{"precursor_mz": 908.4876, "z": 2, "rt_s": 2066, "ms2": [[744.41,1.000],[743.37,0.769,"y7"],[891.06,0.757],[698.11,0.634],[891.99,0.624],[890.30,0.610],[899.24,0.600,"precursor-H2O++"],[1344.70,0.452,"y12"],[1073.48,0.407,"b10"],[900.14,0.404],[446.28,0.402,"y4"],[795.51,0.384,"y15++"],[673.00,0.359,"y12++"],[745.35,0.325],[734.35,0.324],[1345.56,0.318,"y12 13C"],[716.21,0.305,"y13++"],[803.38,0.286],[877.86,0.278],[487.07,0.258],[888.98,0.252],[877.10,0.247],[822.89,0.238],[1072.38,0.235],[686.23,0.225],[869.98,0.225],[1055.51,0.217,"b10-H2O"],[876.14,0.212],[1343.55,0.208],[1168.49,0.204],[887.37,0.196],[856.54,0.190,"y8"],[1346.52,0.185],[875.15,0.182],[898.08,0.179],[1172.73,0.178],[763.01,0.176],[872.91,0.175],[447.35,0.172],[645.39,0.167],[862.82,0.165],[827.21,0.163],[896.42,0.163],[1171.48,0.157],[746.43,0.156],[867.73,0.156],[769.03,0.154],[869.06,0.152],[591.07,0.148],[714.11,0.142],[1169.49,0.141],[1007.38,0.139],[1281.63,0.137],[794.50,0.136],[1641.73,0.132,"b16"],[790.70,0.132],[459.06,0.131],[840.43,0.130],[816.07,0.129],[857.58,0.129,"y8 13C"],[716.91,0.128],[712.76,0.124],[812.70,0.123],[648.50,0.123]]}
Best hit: IIASSPEM(ox)N(deam)LPTVSALR
Est. probability: 0.80
Observed mass: 1814.961 Da

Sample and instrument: Species: Homo sapiens. Conditions of this sample: strain: HEK293T; material: cell lysate; extract: FLAG-M2 immunoprecipitation, in-gel digest. Protein digestion was performed with trypsin. Setup: Orbitrap Fusion Lumos, CID. MS2 resolution: low (0.5 m/z tolerance).